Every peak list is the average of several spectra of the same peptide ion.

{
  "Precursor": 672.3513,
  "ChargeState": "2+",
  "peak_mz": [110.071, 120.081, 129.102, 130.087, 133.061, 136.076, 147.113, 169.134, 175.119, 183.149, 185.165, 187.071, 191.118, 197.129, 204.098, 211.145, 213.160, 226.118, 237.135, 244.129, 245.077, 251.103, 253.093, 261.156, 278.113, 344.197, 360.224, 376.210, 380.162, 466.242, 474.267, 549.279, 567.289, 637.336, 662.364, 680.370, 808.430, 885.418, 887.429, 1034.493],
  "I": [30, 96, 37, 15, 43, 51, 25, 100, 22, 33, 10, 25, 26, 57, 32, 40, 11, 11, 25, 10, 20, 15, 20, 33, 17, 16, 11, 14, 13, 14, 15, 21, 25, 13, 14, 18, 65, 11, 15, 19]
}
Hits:
1) VHSAATIAGIAFAN(+0.98) | 0.90
Share of listed intensity explained: 34% | Backbone bonds with an ion: 6 of 13 | Protein match: Bifunctional aldehyde-alcohol dehydrogenase AdhE (adhE, P0A9Q7) | Location: 703-716 | Protein's organism: Escherichia coli | Stretches of unproven order: V1-H2, S3-A5, I10-N14
Ion assignments:
m/z 120.081: Imm-F
m/z 808.430: b9
m/z 110.071: Imm-H
m/z 567.289: b6
m/z 187.071: y2-H2O
m/z 237.135: b2
m/z 549.279: b6-H2O
m/z 680.370: b7
m/z 376.210: b8++
m/z 662.364: b7-H2O
m/z 466.242: b5
m/z 226.118: internal AAT-H2O
m/z 244.129: internal AAT
Looks chimeric with: IPVFSYYNVNK/2 at m/z 672.35, with y1 147.113, b2 211.145, y2 261.156, y3 360.224, y4 474.267, y5 637.336, y7 887.429, y8 1034.493

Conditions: organism=Escherichia coli. Fragmentation technique: HCD.